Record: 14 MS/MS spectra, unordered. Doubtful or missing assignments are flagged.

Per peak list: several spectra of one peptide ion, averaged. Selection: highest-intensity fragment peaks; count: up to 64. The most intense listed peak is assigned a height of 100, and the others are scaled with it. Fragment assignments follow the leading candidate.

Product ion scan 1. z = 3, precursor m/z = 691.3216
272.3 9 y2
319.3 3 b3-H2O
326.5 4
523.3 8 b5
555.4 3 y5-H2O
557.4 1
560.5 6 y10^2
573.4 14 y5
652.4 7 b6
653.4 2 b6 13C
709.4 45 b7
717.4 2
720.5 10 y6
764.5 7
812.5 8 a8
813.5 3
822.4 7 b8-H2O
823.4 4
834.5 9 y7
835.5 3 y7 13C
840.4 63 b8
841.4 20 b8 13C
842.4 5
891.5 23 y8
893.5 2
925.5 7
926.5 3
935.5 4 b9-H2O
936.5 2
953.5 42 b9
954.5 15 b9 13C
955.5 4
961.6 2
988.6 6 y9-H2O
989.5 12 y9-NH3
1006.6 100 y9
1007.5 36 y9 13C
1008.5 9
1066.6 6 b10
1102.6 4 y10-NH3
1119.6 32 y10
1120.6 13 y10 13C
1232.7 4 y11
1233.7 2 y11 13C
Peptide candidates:
  HAQDAEGMLIN(+0.98)GNFETAPR	98%
Bonds covered: 11 of 18 | Order taken from the database: H1-A5, E15-A17, P18-R19

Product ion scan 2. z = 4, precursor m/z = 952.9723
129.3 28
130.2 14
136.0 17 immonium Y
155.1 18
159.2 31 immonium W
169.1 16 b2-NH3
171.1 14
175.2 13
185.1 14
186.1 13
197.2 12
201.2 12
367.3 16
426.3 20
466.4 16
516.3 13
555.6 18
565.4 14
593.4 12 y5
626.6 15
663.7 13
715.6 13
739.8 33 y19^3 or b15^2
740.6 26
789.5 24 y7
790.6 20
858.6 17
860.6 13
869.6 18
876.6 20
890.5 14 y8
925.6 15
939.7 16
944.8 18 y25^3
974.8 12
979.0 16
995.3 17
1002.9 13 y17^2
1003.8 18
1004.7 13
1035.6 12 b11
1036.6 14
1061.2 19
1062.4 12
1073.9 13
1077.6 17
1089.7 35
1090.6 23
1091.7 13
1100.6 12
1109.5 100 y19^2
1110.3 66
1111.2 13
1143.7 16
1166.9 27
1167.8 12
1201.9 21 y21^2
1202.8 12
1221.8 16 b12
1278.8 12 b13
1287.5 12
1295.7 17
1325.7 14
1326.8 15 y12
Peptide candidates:
  GKPVAVVVLDGWGEANPDQYNC(+57.02)IHVAQ(+0.98)TPVMDSLK	40%
  GKPVAVVVLDGWGEANPDQYN(+0.98)C(+57.02)IHVAQTPVMDSLK	25%
  GKPVAVVVLDGWGEANPDQ(+0.98)YNC(+57.02)IHVAQTPVMDSLK	20%
  another sequence or form	15%

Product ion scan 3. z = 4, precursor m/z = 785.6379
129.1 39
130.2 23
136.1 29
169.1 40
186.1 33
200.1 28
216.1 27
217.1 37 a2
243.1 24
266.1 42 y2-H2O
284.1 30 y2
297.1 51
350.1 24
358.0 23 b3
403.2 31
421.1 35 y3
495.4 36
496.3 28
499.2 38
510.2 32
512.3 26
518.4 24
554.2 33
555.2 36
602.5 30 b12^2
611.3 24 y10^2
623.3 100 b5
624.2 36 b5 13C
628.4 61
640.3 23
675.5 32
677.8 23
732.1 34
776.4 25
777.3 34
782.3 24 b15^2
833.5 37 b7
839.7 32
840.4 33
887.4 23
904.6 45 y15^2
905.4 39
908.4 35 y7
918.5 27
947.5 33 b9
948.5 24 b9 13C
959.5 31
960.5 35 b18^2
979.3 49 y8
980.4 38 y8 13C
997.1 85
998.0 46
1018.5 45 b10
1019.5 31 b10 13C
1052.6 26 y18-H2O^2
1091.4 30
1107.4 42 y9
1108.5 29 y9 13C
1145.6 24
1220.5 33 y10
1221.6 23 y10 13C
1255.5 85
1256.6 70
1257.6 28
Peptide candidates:
  IMIHQPLGGAQGQ(+0.98)ETDLEIQANEMLHHK	25%
  IMIHQPLGGAQ(+0.98)GQETDLEIQANEMLHHK	25%
  IMIHQ(+0.98)PLGGAQGQETDLEIQANEMLHHK	20%
  IMIHQPLGGAQGQETDLEIQ(+0.98)ANEMLHHK	15%

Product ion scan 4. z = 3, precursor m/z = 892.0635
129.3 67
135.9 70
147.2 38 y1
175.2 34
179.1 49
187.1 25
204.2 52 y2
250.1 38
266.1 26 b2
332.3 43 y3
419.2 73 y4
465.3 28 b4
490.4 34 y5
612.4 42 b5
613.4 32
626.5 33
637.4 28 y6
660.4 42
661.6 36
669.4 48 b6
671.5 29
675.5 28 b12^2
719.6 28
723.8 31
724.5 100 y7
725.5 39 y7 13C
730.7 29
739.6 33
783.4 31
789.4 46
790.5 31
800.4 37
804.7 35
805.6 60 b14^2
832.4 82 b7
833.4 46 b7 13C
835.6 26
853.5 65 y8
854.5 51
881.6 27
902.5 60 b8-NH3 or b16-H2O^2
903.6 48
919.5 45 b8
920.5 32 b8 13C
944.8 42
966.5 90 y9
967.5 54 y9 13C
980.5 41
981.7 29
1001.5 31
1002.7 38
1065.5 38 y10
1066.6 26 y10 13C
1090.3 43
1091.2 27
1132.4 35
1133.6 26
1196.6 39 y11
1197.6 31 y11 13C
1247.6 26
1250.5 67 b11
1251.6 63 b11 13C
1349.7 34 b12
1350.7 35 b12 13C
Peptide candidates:
  HQQAFGYSSEDVQ(+0.98)MVIESM(+15.99)ASQGK	80%
  HQQ(+0.98)AFGYSSEDVQMVIESM(+15.99)ASQGK	15%
Source protein: Ferredoxin-dependent glutamate synthase, chloroplastic (GLSF, P23225) | Protein positions: 547-570

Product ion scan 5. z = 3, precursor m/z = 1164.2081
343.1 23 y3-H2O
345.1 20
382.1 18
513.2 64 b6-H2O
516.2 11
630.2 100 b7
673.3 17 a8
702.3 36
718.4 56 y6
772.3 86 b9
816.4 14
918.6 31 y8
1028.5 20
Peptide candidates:
  (+42.01)-GSTAGDVAAVVDEEAC(+57.02)M(+15.99)YAMQLASSSILPM(+15.99)TLK	25%
  (+42.01)-GSTAGDVAAVVDEEAC(+57.02)MYAM(+15.99)QLASSSILPM(+15.99)TLK	25%
  (+42.01)-GSTAGDVAAVVDEEAC(+57.02)M(+15.99)YAM(+15.99)QLASSSILPMTLK	10%
  another sequence or form	40%

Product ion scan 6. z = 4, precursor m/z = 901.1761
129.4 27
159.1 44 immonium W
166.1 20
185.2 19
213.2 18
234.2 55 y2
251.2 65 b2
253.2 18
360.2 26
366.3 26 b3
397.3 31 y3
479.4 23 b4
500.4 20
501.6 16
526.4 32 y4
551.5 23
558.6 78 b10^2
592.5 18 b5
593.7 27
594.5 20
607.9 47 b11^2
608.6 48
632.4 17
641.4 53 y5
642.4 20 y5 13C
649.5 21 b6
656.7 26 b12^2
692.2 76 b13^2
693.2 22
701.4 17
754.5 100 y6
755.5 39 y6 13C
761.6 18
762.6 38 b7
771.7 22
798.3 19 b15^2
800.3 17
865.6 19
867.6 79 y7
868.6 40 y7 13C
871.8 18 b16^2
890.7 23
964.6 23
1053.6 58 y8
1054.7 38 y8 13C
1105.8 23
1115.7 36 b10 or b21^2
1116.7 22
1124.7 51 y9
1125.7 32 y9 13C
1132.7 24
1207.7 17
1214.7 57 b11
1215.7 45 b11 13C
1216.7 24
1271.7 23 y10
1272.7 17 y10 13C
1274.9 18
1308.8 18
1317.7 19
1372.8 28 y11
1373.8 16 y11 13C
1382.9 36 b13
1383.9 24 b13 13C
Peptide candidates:
  IHDLIGIHTDVPAPDM(+15.99)GTN(+0.98)SQTM(+15.99)AWILDEYSK	60%
  IHDLIGIHTDVPAPDM(+15.99)GTNSQ(+0.98)TM(+15.99)AWILDEYSK	35%
Source protein: Glutamate dehydrogenase (GDH1, Q43260) | Protein positions: 128-159

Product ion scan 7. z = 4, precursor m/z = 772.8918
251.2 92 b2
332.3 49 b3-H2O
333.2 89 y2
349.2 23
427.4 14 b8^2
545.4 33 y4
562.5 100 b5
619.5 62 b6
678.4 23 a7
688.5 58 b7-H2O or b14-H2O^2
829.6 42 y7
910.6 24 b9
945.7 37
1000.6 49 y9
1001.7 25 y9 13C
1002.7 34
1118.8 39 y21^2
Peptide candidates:
  HIVLVGSM(+15.99)GGTNPNHPLNSM(+15.99)GNGNILVWK	90%
Bonds covered: 9 of 28 | Order taken from the database: H1-I2, V3-V5, S7-M8, G10-M20, G21-N22, G23-I25, L26-V27, W28-K29

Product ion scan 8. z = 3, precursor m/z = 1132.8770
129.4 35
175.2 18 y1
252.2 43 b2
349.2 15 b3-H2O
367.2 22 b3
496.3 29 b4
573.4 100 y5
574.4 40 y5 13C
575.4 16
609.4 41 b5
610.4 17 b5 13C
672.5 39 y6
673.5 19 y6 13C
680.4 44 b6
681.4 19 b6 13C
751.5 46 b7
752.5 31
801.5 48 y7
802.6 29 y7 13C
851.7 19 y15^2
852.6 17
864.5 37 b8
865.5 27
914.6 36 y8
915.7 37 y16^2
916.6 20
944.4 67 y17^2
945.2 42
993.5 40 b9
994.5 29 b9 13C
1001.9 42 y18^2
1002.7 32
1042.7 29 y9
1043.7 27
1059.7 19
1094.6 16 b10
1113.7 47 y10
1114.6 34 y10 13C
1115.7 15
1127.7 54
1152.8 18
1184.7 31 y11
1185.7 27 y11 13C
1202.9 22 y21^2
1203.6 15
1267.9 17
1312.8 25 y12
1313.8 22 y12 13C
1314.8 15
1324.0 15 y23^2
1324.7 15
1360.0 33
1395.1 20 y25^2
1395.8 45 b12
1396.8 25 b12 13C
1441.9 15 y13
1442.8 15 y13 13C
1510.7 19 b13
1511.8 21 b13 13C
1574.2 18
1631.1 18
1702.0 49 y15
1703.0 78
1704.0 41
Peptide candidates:
  HNDELAALETWDN(+0.98)GKPYEQAAQIEVPMVAR	80%
  HNDELAALETWDNGKPYEQAAQ(+0.98)IEVPMVAR	10%
  HNDELAALETWDNGKPYEQ(+0.98)AAQIEVPMVAR	5%

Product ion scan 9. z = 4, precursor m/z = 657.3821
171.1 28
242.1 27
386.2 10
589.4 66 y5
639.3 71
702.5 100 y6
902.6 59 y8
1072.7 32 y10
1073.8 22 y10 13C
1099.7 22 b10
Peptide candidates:
  GFIHTITSQ(+0.98)IQTIIGISLIEILSK	45%
  GFIHTITSQIQ(+0.98)TIIGISLIEILSK	15%
  another sequence or form	40%

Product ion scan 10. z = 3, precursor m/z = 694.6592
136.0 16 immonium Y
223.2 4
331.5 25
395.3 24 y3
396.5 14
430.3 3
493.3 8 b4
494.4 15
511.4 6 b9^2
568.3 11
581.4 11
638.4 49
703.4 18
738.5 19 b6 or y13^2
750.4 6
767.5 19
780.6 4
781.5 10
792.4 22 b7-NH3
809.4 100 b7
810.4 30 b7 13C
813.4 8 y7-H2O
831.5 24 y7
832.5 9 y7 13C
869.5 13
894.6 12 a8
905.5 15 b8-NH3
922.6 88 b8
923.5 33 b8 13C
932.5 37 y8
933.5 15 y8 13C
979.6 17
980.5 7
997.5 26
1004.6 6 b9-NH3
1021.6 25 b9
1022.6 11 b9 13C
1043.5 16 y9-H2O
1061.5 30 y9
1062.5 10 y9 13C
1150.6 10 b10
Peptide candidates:
  IQNHNMALVETEGSYTM(+15.99)K	99%
Bonds covered: 7 of 17 | Order taken from the database: I1-H4, N5-A7, E12-Y15, T16-K18

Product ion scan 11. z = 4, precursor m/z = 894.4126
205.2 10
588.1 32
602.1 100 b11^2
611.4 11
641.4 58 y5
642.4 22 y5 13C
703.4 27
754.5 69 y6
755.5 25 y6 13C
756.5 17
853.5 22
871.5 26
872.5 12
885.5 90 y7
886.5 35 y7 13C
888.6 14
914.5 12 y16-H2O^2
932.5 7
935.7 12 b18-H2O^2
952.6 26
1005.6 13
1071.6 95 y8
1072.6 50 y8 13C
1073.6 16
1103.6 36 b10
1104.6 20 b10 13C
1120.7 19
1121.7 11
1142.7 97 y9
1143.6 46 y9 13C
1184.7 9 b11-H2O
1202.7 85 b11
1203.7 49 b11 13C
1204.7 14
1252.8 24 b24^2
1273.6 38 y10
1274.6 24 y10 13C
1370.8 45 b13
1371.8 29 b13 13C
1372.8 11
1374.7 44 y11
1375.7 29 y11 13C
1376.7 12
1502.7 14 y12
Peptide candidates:
  IHDLIGTHTDVPAPDM(+15.99)GTNAQTMAWMLDEYSK	85%
  another sequence or form	15%
Bonds covered: 11 of 31 | Order taken from the database: I1-D10, P12-A13, P14-A20, D28-K32

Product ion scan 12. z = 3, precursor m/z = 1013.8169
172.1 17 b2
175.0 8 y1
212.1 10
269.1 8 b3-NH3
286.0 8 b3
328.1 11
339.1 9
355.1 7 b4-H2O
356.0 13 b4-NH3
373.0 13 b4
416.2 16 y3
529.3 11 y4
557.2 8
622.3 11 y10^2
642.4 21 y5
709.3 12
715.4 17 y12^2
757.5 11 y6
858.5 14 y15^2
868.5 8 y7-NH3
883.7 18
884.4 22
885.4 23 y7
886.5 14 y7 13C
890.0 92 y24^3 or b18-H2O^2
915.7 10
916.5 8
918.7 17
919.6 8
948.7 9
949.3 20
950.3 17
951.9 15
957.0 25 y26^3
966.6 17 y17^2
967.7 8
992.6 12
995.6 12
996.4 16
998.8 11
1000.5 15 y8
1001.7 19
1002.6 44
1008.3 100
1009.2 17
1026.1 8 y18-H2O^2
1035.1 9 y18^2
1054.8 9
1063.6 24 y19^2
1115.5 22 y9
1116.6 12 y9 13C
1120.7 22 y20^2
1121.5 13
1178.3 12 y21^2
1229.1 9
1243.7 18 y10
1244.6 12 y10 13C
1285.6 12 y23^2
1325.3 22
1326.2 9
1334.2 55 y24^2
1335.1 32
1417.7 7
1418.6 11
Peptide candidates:
  GNNSPNTDNGHTDNTASVKDDKDIILQR	99%
Bonds covered: 20 of 27 | Order taken from the database: G1-N2, N6-T7, T12-D13, N14-A16, S17-V18, L26-Q27

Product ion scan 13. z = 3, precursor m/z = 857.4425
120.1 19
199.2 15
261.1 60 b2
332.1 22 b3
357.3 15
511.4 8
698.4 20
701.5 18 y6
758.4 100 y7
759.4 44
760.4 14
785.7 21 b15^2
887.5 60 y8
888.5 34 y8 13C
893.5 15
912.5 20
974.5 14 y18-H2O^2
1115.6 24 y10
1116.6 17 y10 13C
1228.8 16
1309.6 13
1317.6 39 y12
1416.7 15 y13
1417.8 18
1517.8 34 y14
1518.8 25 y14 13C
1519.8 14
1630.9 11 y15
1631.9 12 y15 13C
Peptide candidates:
  IM(+15.99)ATN(+0.98)GVVHLTVSDDLEGVSNILR	99%
Bonds covered: 11 of 23 | Order taken from the database: I1-M2, T4-H9, S13-D14, V19-R24

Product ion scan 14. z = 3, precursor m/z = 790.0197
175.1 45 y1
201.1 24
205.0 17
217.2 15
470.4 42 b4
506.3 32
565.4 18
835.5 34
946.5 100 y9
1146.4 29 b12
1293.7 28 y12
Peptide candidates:
  FNHASADGM(+15.99)GAAQ(+0.98)FINAVGDMAR	45%
  FNHASADGM(+15.99)GAAQFIN(+0.98)AVGDMAR	5%
  FNHASADGMGAAQ(+0.98)FINAVGDM(+15.99)AR	5%
  another sequence or form	45%

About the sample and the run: The sample was prepared from Zea mays. Spectra were acquired by HCD fragmentation. Fragment m/z values are accurate only to about 0.5.